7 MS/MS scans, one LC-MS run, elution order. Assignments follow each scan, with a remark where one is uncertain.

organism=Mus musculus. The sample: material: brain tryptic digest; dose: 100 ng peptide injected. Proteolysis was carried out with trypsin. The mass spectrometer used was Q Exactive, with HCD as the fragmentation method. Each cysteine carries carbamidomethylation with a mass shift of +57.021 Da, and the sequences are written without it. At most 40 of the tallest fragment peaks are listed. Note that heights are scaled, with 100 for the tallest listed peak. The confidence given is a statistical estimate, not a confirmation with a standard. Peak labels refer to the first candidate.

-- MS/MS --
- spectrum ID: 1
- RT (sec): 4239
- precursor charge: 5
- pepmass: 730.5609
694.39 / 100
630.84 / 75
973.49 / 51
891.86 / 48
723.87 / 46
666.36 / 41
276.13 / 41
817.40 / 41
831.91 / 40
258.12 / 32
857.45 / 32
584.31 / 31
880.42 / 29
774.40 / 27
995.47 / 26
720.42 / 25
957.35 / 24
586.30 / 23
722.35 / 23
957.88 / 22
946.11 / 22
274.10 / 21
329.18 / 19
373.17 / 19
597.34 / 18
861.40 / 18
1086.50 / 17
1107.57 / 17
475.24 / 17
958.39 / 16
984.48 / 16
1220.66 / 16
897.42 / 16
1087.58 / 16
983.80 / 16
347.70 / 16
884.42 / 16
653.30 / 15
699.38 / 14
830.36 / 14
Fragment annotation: b2+ 258.12, int. TQV 329.18, y7-H2O++ 347.70, int. EDK 373.17, y6+ 584.31, b5+ 586.30, y12++ 630.84, y13++ 666.36, y7-H2O+ 694.39, b6+ 699.38, y14++ 723.87, y15++ 774.40, y16++ 831.91, y25+++ 884.42, y17++ 897.42, y27+++ 946.11, y28+++ 983.80, b18-H2O++ 984.48, y19-H2O++ 995.47
Putative peptide: AWTQVLLGQAEDKAEVDMDTDAPQVSHKPGGEPK via the M+1 peak
Reliability: likely
Also possible: AWTQVLLGQ(+0.98)AEDKAEVDMDTDAPQVSHKPGGEPK - unlikely
Either deamidation, or the instrument picked a heavier isotope.

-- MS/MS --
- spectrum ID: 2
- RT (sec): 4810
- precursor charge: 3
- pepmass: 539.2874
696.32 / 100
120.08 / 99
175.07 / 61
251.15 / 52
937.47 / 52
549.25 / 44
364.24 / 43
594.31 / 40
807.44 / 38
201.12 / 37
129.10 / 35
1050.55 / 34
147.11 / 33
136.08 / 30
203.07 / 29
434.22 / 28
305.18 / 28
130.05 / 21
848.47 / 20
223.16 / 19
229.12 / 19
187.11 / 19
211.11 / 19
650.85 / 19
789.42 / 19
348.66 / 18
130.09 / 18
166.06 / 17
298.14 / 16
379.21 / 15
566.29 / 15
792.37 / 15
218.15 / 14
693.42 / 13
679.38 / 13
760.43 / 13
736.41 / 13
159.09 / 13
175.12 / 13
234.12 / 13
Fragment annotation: imm F 120.08, y1-H2O+ 129.10, y1-NH3+ 130.09, y1+ 147.11, a2+ 175.07, y2-NH3+ 201.12, b2+ 203.07, y2+ 218.15, int. IH-CO 223.16, int. IH 251.15, b3-H2O+ 298.14, y3+ 305.18, y6++ 348.66, int. IIH 364.24, int. HIGA 379.21, y4+ 434.22, y5+ 549.25, b5+ 566.29, y11++ 594.31, y12++ 650.85, b6+ 679.38, y6+ 696.32, b7+ 736.41, b8-H2O+ 789.42, y7-NH3+ 792.37, b8+ 807.44, y9+ 937.47, y10+ 1050.55
Putative peptide: DSIIHIGAIFDESAK
Reliability: confident
Mods: none | Monoisotopic mass: 1614.8253 Da | Precursor error: +9.3 ppm | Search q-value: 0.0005 | Stretches of unproven order: D1-S2

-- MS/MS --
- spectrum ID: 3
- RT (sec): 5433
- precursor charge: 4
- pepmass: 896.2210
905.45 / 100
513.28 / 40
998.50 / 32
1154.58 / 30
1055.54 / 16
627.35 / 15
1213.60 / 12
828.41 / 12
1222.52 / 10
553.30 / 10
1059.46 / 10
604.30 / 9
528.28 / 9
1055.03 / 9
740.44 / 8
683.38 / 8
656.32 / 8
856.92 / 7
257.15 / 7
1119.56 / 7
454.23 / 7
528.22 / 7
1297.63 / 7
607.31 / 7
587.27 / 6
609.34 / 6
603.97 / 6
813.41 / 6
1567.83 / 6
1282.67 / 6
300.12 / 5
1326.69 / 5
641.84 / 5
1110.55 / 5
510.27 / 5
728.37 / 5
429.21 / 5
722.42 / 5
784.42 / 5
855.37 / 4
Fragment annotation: -
Putative peptide: no reliable match

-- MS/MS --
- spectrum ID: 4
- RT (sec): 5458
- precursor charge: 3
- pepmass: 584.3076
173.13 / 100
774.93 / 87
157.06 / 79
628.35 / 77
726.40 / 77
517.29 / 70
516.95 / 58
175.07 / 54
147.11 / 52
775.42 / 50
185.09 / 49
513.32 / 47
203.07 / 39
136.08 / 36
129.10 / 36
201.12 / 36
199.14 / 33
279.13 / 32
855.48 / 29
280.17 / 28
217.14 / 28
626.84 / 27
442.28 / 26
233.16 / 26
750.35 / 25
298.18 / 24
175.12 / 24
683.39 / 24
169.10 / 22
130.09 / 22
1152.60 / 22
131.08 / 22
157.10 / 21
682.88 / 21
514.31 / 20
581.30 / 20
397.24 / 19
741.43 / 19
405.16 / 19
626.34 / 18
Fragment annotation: y1-H2O+ 129.10, y1-NH3+ 130.09, y1+ 147.11, a2+ 175.07, b2+ 203.07, int. PSI-H2O 280.17, int. PSI 298.18, int. PSIV 397.24, y13+++ 516.95, y13+++ M+1 517.29, b6-H2O+ 581.30, y10++ 626.34, y10++ M+1 626.84, y11++ 682.88, y11++ M+1 683.39, y12++ 726.40, y13++ 774.93, y9+ 1152.60
Putative peptide: SDPSIVLLLQCDIQK plus a sodium ion in place of a proton (+21.982 Da), site not determined
Reliability: possible

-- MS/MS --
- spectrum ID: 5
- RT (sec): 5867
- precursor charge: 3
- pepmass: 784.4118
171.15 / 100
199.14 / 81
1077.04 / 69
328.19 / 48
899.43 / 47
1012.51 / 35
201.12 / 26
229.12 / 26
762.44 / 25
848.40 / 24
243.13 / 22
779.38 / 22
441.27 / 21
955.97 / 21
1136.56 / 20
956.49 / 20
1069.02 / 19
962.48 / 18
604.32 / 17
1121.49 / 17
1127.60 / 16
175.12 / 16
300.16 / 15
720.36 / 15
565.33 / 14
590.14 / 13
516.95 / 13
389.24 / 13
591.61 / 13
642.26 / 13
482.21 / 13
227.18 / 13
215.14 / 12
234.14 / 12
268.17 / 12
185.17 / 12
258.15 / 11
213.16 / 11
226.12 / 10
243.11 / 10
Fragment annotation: a2+ 171.15, int. IV-CO 185.17, b2+ 199.14, int. SL 201.12, int. IV 213.16, int. EL-CO 215.14, int. LL 227.18, int. VE 229.12, int. QN 243.11, int. EL 243.13, y2-H2O+ 258.15, b3+ 328.19, y3+ 389.24, b4+ 441.27, y7+ 848.40, y16++ 899.43, y17++ 955.97, y18++ 1012.51, y19++ 1077.04
Putative peptide: VVELLADIVQNSSLEDSQIEK and a sodium ion in place of a proton (+21.982 Da), position not fixed by the fragments
Reliability: possible

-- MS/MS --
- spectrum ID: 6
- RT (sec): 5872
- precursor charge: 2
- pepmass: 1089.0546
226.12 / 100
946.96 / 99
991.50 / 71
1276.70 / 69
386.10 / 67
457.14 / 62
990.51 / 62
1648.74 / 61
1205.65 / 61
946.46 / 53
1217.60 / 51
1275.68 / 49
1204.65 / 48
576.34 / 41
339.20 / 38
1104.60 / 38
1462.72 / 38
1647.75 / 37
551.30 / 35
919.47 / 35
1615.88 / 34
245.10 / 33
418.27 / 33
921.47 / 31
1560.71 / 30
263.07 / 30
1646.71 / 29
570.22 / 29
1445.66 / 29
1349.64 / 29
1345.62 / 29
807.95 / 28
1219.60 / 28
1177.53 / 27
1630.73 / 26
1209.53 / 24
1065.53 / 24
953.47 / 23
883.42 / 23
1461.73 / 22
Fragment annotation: b2+ 263.07, y4+ 418.27, y6+ 576.34, y9+ 919.47, y10+ 990.51, y10+ M+1 991.50, y12+ 1204.65, y12+ M+1 1205.65, y13+ 1275.68
Putative peptide: DM(+15.99)VDSPQLATLADEVSASLAK
Reliability: probable
Mods: oxidation on M2 | Monoisotopic mass: 2176.0569 Da | Precursor error: +17.3 ppm | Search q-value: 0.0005 | Stretches of unproven order: D1-M2, V3-L8, T10-L11, D13-V15, S16-A17, S18-K21

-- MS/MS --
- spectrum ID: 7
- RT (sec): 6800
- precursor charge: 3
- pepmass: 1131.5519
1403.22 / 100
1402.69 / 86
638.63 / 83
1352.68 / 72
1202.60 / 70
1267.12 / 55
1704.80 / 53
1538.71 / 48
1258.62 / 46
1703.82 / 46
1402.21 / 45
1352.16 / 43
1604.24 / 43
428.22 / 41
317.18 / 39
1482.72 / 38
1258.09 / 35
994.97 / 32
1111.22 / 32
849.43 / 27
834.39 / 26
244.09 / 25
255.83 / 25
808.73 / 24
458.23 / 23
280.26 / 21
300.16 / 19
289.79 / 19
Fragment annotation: b3+ 300.16, b4+ 428.22, b17++ 994.97, b22++ 1258.09, y22++ 1258.62, y26++ 1482.72
Putative peptide: EIGQDGFEWQRTEGKLNEIGLNVSMDGQLK via the M+1 peak
Reliability: possible